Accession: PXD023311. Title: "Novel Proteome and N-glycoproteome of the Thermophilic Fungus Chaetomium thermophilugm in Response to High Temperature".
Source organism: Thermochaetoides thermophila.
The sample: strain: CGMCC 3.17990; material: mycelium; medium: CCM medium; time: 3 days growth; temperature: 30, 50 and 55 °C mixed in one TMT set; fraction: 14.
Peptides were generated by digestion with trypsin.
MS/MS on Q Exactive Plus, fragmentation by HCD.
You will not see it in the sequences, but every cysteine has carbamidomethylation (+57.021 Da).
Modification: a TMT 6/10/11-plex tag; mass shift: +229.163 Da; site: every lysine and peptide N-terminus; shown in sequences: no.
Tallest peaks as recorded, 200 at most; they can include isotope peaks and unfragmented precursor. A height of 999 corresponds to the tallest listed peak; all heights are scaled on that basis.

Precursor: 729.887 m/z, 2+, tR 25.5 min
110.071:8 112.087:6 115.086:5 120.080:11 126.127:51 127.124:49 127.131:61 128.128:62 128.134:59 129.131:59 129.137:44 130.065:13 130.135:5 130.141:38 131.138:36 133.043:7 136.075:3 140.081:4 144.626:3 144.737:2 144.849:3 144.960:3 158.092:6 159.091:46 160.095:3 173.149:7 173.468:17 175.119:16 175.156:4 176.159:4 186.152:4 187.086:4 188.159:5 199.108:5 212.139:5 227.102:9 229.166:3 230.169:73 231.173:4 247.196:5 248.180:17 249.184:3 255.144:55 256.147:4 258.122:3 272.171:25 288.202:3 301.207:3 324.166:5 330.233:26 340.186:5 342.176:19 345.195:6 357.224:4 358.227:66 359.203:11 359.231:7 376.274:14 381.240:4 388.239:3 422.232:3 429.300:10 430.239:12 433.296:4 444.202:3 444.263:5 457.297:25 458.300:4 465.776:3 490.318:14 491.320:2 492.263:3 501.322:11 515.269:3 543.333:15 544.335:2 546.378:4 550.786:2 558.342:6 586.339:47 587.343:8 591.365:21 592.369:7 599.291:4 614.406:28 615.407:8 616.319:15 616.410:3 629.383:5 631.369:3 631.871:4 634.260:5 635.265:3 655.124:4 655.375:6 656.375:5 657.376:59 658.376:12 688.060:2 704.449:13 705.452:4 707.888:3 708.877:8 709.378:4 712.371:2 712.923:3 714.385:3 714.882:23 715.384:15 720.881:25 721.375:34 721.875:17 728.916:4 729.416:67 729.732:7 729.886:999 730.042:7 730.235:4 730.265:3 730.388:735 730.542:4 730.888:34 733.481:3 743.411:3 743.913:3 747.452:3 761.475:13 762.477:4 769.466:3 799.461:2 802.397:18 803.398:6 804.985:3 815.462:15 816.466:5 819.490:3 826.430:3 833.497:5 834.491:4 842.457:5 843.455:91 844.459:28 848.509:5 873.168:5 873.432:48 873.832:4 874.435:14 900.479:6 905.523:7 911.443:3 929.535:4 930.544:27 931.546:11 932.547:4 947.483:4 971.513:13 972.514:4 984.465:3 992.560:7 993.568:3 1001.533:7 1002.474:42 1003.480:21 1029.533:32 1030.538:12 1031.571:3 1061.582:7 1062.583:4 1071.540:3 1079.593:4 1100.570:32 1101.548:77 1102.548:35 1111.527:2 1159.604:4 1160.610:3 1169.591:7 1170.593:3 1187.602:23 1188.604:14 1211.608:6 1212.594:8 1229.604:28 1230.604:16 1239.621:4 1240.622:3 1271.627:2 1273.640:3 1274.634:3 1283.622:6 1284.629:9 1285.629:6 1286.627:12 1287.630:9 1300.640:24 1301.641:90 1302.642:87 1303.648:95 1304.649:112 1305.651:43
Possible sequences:
  QVEAWWASPR, firm, 99%
PTMs: only the fixed ones; Calculated monoisotopic mass: 1457.7618 Da; Cleavages seen: 9 of 9; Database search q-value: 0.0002; Source protein: Isocitrate lyase (CTHT_0010800, G0S0P9); Position in protein: 43-52; Protein's organism: Chaetomium thermophilum
Explained peaks: 112.09 = imm R-NH3; 126.13 = tag reporter; 127.12 = tag reporter; 127.13 = tag reporter; 128.13 = tag reporter; 128.13 = tag reporter; 129.13 = tag reporter; 129.14 = tag reporter; 130.14 = tag reporter; 130.14 = tag reporter; 131.14 = tag reporter; 158.09 = y1-NH3; 159.09 = imm W; 160.10 = imm W 13C; 175.12 = y1; 230.17 = tag ion; 231.17 = tag ion 13C; 255.14 = y2-NH3; 256.15 = y2-NH3 13C; 258.12 = int(AW); 272.17 = y2; 330.23 = a1; 342.18 = y3-NH3; 358.23 = b1; 359.20 = y3; 359.23 = b1 13C; 429.30 = a2; 430.24 = y4; 444.20 = int(AWW); 457.30 = b2; 458.30 = b2 13C; 558.34 = a3; 586.34 = b3; 587.34 = b3 13C; 599.29 = y5-NH3; 616.32 = y5; 629.38 = a4; 657.38 = b4; 658.38 = b4 13C; 720.88 = precursor-H2O++; 721.38 = precursor-NH3++; 721.88 = precursor-NH3++ 13C; 729.89 = precursor++; 802.40 = y6; 803.40 = y6 13C; 815.46 = a5; 816.47 = a5 13C; 826.43 = b5-NH3; 843.46 = b5; 844.46 = b5 13C; 873.43 = y7; 874.44 = y7 13C; 984.47 = y8-H2O; 1001.53 = a6; 1002.47 = y8; 1003.48 = y8 13C; 1029.53 = b6; 1030.54 = b6 13C; 1100.57 = b7; 1101.55 = y9; 1102.55 = y9 13C; 1159.60 = a8; 1160.61 = a8 13C; 1169.59 = b8-H2O; 1170.59 = b8-H2O 13C; 1187.60 = b8; 1188.60 = b8 13C